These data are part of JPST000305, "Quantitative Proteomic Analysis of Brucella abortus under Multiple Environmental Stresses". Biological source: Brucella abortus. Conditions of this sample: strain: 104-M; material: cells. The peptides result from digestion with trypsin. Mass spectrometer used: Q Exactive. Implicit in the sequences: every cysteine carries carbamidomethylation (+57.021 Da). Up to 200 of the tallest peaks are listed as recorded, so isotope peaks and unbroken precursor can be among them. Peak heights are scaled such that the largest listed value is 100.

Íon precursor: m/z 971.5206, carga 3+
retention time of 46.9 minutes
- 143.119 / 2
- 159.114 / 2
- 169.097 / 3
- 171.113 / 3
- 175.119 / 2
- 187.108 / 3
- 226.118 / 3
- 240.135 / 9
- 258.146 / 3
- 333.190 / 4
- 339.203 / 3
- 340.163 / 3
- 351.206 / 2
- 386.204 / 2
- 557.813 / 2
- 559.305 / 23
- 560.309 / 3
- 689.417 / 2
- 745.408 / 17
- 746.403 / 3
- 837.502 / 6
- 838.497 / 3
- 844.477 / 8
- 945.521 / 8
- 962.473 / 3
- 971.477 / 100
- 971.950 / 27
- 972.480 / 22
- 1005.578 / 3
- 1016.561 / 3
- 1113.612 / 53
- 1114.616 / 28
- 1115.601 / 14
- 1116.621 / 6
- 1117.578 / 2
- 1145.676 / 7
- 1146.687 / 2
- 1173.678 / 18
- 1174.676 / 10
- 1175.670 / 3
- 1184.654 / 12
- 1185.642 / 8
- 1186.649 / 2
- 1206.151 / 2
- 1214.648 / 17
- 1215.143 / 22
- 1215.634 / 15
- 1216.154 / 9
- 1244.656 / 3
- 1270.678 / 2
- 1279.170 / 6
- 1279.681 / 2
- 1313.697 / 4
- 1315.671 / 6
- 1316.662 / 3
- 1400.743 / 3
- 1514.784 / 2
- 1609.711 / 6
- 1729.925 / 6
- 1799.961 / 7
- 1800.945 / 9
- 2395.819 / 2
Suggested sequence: VASVQPVRPAPAPQNSEAPATVSVPVMGR (prob. 0.99)
Elemental formula: C126H210N38O39S
Theoretical neutral mass: 2911.5338 Da
Mass error: +2.1 ppm
Intensity explained: 51%
Bond coverage: 17 of 28
Protein match: LexA repressor (lexA, Q57CZ5)
Measured neutral mass: 2911.540 Da
Residues the ladder does not order: V1-A2, V4-Q5, P6-R8, P9-A10, P11-A12, P13-Q14, S23-V24, P25-G28
Peaks accounted for: 143.119 = a2, 159.114 = int. SV-CO, 169.097 = int. PA, 171.113 = b2, 175.119 = y1, 187.108 = int. SV, 226.118 = int. QP, 240.135 = b3-H2O, 258.146 = b3, 339.203 = b4-H2O, 340.163 = int. PQN, 386.204 = int. ASVQ, 559.305 = y5, 560.309 = y5 M+1, 745.408 = y7, 837.502 = b8, 844.477 = y8, 945.521 = y9, 1005.578 = b10, 1016.561 = y10, 1113.612 = y11, 1114.616 = y11 M+1, 1173.678 = b12, 1174.676 = b12 M+1, 1175.670 = b12 M+2, 1184.654 = y12, 1206.151 = y24-NH3(2+), 1214.648 = y24(2+), 1215.143 = y24(2+) M+1, 1313.697 = y13, 1400.743 = y14, 1514.784 = y15, 1799.961 = b18